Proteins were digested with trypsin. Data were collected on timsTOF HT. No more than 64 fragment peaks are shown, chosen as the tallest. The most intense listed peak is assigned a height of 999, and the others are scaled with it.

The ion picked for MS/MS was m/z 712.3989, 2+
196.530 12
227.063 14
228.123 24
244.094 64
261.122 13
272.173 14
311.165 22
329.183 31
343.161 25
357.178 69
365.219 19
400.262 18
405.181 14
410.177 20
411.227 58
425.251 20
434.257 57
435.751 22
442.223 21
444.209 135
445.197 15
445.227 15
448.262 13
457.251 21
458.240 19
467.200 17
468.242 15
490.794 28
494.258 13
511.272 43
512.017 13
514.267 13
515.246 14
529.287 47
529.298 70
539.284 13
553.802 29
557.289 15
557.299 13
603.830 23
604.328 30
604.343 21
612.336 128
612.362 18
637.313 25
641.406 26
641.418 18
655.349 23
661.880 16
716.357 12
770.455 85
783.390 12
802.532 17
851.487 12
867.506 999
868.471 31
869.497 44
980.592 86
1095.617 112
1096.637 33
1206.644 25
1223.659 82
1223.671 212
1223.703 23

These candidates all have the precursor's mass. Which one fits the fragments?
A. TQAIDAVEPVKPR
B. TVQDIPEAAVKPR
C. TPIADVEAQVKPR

TVQDIPEAAVKPR, option B. The matched b and y ions number 3 for A, 16 for B and 3 for C.

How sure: 0.99
Peak identities: 244.09 [int. QD] | 272.17 [y2+] | 329.18 [b3+] | 343.16 [int. VQD] | 357.18 [int. QDI] | 400.26 [y3+] | 411.23 [int. IPEA] | 425.25 [y8-H2O++] | 434.26 [y8++] | 444.21 [b4+] | 490.79 [y9++] | 529.30 [a5+] | 539.28 [b5-H2O+] | 557.29 [b5+] | 603.83 [y11-NH3++] | 604.33 [y11-NH3++ M+1] | 612.34 [y11++] | 637.31 [b6-NH3+] | 641.41 [y6+] | 661.88 [y12++] | 770.46 [y7+] | 783.39 [b7+] | 867.51 [y8+] | 980.59 [y9+] | 1095.62 [y10+] | 1206.64 [y11-NH3+] | 1223.67 [y11+]